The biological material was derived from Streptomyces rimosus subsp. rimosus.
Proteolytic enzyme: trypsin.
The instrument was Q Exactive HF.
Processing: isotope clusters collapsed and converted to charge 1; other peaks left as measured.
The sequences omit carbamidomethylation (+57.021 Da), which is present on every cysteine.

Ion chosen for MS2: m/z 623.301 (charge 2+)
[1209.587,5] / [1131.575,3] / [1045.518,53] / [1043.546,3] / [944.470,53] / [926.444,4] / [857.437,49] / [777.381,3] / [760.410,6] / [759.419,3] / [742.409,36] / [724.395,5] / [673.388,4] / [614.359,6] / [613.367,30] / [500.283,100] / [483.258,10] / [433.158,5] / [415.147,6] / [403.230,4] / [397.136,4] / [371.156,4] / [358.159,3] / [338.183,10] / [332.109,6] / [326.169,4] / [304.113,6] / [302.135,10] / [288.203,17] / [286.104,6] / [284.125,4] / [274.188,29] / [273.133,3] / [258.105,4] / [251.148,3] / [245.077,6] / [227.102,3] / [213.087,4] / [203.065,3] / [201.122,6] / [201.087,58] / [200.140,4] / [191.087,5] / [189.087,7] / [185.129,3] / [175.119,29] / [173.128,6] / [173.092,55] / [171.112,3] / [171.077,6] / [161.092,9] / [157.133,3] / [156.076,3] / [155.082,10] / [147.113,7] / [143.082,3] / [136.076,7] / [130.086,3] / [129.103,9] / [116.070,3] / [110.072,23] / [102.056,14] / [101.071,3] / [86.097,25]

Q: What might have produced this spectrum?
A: AETSDELPEVR
ID confidence: almost certain

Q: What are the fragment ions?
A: y4 (500.283); b2 (201.087); a2 (173.092); y8 (944.470); y9 (1045.518); y7 (857.437); y6 (742.409); y5 (613.367); y2 (274.188); y1 (175.119); imm(L/I) (86.097); imm(E) (102.056); y4-NH3 (483.258); b3 (302.135); internal TS-CO (161.092); internal TS (189.087); internal DE (245.077); internal TSD (304.113); internal TSD-H2O (286.104); internal TS-H2O (171.077); internal SDE (332.109); y6-H2O (724.395); internal ETSD (433.158); b3-H2O (284.125); internal PEV (326.169); y3 (403.230); b4-H2O (371.156); internal SD (203.065); internal PE (227.102); internal DEL (358.159)

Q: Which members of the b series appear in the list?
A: b2 and b3.

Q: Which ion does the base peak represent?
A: m/z 500.283 is labelled y4, which refers to the last 4 residues (PEVR), charge 1+.